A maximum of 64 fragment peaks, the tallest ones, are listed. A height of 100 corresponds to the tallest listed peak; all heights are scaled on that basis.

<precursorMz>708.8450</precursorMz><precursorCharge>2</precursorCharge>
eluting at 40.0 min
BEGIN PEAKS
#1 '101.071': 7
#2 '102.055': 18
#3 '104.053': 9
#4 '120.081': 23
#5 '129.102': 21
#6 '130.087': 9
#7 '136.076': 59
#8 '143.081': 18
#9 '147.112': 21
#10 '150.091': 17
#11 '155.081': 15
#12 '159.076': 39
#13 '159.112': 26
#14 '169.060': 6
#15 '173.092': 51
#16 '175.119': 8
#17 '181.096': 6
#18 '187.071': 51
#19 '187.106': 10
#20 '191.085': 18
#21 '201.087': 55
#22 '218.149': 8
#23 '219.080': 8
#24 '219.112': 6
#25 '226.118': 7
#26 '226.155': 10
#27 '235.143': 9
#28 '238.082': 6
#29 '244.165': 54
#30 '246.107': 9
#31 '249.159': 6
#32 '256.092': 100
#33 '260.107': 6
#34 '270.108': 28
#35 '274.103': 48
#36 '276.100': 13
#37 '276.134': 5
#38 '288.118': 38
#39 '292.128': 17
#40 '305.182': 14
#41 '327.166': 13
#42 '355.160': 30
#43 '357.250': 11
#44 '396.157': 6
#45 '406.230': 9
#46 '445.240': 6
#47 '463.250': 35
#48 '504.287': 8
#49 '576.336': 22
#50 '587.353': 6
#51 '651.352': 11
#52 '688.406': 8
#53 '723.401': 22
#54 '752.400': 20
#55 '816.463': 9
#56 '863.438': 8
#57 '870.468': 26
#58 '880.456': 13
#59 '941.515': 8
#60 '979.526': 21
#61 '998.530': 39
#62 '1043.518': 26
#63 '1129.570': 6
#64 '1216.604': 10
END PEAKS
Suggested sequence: AESMGAFFIGTSAK
P(correct): 99%
Molecular formula: C63H97N15O20S
Monoisotopic mass: 1415.6755 Da
Precursor mass error: -0.0 ppm
Explained intensity: 41%
Bonds covered: 12 of 13
Protein match: Uncharacterized protein (PCOR1329_LOCUS73187, A0ABN9X789)
Location: 62-75
Precursor neutral mass: 1415.675 Da
Residues the ladder does not order: A1-E2
Assigned peaks:
- imm. E, 102.055
- imm. M, 104.053
- imm. F, 120.081
- y1-H2O, 129.102
- y1-NH3, 130.087
- y1, 147.112
- a2, 173.092
- b2, 201.087
- y2, 218.149
- GTS internal, 246.107
- MGA internal, 260.107
- b3-H2O, 270.108
- SMG internal, 276.100
- GAF internal, 276.134
- b3, 288.118
- y3, 305.182
- y4, 406.230
- y5-H2O, 445.240
- y5, 463.250
- y6, 576.336
- y7, 723.401
- y8, 870.468
- y9, 941.515
- y10, 998.530
- y11, 1129.570
- y12, 1216.604

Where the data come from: Material from Prorocentrum donghaiense was analysed. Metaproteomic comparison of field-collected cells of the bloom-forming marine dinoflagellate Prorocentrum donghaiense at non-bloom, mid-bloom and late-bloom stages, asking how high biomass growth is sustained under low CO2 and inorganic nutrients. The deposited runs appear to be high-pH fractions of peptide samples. The sample: material: cells (field phytoplankton); setting: coastal sea, dinoflagellate bloom area; extract: tryptic peptides, high-pH reversed-phase fraction. For digestion, trypsin was used. Peptides were fragmented with HCD and the spectra were recorded on Q Exactive HF.